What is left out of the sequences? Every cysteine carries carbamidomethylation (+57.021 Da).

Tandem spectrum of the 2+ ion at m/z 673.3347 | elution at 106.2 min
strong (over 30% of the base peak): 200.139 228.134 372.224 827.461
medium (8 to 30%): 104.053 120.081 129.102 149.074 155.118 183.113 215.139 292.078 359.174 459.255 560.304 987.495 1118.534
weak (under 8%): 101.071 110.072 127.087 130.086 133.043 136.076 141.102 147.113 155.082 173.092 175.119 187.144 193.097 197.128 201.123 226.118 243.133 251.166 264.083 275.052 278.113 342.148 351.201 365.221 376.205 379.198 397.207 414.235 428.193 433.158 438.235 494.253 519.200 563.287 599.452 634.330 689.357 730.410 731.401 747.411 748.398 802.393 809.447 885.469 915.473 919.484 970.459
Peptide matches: {"NIMCPGLTSPGAK": 0.99}
Mods: only the fixed ones | Elemental formula: C56H96N16O18S2 | Calculated monoisotopic mass: 1344.6530 Da | Mass error: +1.4 ppm | Bond coverage: 8 of 12 | Residues the ladder does not order: N1-I2, G6-L7, P10-A12
Assignments: imm M 104.053; internal-PG-CO 127.087; y1-H2O 129.102; y1-NH3 130.086; imm C(cam) 133.043; y1 147.113; internal-PG 155.082; internal-LT-CO 187.144; internal-LT-H2O 197.128; a2 200.139; y2-NH3 201.123; internal-LT 215.139; internal-PGA 226.118; b2 228.134; internal-MC-CO 264.083; internal-MC 292.078; b3-NH3 342.148; b3 359.174; y4 372.224; y9(2+) 414.235; internal-CPGL 428.193; y5 459.255; y10(2+) 494.253; b4 519.200; y6 560.304; y8 730.410; y9-H2O 809.447; y9 827.461; y10-NH3 970.459; y10 987.495; y11 1118.534

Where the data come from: Biological source: Homo sapiens. The sample: material: peripheral blood mononuclear cell nuclear extract; treatment: none (nuclear proteome); extract: nuclear extract, FASP digest; method: label-free, UPS2 spike-in. Which fragmentation method? HCD.